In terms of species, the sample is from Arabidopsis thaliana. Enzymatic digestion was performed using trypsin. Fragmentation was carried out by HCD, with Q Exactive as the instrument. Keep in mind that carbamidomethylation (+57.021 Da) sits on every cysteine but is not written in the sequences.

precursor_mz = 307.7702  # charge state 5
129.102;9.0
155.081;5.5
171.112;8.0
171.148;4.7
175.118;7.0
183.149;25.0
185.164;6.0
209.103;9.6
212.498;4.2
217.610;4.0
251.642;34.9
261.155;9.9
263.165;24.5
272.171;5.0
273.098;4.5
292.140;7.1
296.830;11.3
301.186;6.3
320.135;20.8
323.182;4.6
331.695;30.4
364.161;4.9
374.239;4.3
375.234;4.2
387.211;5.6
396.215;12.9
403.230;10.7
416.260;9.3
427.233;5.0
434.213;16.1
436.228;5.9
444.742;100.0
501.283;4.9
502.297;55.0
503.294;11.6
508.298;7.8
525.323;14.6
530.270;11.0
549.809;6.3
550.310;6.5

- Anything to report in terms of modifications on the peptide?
  Negative.

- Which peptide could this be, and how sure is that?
  VEAHPIPEHPRPR
Assignment confidence: secure
Close rivals: none in contention

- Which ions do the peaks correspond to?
  y1: 175.12
int(AH): 209.10
y4(2+): 263.17
y2: 272.17
y7(3+): 296.83
y5-17(2+): 323.18
y5(2+): 331.70
int(PEH): 364.16
y6-18(2+): 387.21
y6(2+): 396.22
y7-17(2+): 436.23
y7(2+): 444.74
y8(2+): 501.28
y4-17: 508.30
y4: 525.32
y9(2+): 549.81
y9(2+) 13C: 550.31